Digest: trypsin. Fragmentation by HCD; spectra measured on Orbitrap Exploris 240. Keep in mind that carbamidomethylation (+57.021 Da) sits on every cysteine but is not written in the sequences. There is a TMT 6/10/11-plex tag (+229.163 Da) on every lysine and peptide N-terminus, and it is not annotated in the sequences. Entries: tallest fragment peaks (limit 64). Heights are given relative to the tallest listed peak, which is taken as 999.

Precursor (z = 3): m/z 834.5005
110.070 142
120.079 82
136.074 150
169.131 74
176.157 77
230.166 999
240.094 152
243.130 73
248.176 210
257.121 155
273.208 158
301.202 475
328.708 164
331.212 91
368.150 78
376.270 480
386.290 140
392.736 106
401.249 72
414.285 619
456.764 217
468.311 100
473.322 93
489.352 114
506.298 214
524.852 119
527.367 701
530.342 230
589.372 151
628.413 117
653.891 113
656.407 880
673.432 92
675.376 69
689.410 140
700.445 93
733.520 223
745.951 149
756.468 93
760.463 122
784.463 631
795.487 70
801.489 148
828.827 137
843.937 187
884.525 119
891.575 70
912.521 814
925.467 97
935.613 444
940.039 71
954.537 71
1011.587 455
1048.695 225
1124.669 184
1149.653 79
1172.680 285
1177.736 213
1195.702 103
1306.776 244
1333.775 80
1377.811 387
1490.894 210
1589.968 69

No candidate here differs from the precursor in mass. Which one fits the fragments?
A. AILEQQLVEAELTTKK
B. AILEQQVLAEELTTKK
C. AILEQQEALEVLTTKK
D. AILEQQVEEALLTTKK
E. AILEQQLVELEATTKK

Selected: B, AILEQQVLAEELTTKK. Number of matched b and y ions: 19 for A, 25 for B, 14 for C, 17 for D and 15 for E.

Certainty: very strong, 99%
Peak assignments: y1 (376.27), y2 (733.52), y4 (935.61), y4++ (468.31), y5 (1048.70), y5++ (524.85), y6 (1177.74), y6++ (589.37), y7 (1306.78), y7++ (653.89), y8 (1377.81), y8++ (689.41), y9 (1490.89), y9++ (745.95), y10 (1589.97), y10++ (795.49), b1 (301.20), b2 (414.29), b3 (527.37), b4 (656.41), b5 (784.46), b6 (912.52), b7 (1011.59), b8 (1124.67), b9 (1195.70), a1 (273.21), a2 (386.29), a4 (628.41), a5 (756.47), a6 (884.53), p-NH3+++ (828.83), int LE (243.13), int QQ (257.12), int LTTK (673.43), tag ion (230.17)